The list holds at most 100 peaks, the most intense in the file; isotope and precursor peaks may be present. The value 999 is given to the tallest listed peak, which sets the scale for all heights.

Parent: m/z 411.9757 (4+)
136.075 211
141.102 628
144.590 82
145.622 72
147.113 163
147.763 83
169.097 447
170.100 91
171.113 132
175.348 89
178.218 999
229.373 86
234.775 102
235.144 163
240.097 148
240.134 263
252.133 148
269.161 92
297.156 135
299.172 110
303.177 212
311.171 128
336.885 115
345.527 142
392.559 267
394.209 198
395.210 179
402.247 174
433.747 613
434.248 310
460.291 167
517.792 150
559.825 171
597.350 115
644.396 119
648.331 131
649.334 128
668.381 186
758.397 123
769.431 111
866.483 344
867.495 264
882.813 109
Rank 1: GAPAAATAPAPTAHK[+114.0429]AK (0.99)
Mods: a diglycine remnant of ubiquitin on K15
Theoretical neutral mass: 1643.8744 Da
Intensity explained: 35%
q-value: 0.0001
Residues the ladder does not order: G1-A4, A5-A8, P9-A10, K15-A16
Peaks accounted for:
| m/z | ion |
|---|---|
| 147.113 | y1+ |
| 240.134 | int. APA |
| 269.161 | a4+ |
| 297.156 | b4+ |
| 299.172 | y4++ |
| 311.171 | int. APAA |
| 345.527 | y9+++ |
| 433.747 | y7++ |
| 434.248 | y7++ 13C |
| 460.291 | y3+ |
| 517.792 | y9++ |
| 597.350 | y4+ |
| 668.381 | y5+ |
| 769.431 | y6+ |
| 866.483 | y7+ |

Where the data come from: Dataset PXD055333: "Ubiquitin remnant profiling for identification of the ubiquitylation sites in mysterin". The sample is from Homo sapiens. The sample: strain: HEK293T; material: cells; genotype: mysterin RING finger mutant (H4014N) overexpression; extract: K-ε-GG ubiquitin remnant peptide enrichment. Proteolytic enzyme: trypsin. Run on Orbitrap Fusion Lumos, fragmented with HCD.